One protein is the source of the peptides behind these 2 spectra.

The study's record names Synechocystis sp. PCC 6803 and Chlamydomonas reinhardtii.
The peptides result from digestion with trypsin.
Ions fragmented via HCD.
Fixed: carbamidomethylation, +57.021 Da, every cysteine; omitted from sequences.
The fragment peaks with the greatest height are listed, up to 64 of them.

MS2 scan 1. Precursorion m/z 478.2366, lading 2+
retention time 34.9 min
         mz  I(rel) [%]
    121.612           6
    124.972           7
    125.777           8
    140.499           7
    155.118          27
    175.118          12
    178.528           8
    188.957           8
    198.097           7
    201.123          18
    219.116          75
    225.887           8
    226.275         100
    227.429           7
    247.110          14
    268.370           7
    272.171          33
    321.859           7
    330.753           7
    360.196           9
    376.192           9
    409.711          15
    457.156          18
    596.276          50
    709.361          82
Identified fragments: 175.118 [y1], 376.192 [y3], 596.276 [y5], 709.361 [y6], 247.110 [b2], 360.196 [b3], 219.116 [a2]
First choice: M[Oxidation]VLGYSNR (confidence 95%)

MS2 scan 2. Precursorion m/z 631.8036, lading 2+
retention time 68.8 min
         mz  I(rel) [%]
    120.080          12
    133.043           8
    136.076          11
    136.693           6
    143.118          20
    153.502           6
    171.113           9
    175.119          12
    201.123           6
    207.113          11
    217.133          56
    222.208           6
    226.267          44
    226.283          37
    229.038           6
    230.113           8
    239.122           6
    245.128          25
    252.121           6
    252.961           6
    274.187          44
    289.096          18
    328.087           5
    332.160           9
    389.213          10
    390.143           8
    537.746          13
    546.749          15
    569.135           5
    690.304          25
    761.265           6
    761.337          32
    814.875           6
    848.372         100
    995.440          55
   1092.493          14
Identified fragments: 175.119 [y1], 274.187 [y2], 389.213 [y3], 690.304 [y6], 761.337 [y7], 848.372 [y8], 995.440 [y9], 1092.493 [y10], 546.749 [y10 2+], 171.113 [b2], 537.746 [y10-H2O 2+], 143.118 [a2], 217.133 [internal-PF-CO], 245.128 [internal-PF], 332.160 [internal-PFS], 120.080 [immonium F]
First choice: GLPFSAGEDDVR (confidence 99%)

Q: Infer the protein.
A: RRM domain-containing protein (CHLRE_14g628100v5, A0A2K3CYH8, Chlamydomonas reinhardtii).

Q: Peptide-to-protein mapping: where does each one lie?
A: GLPFSAGEDDVR (32-43), MVLGYSNR (210-217).

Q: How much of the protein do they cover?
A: 20 out of 546 residues (4%).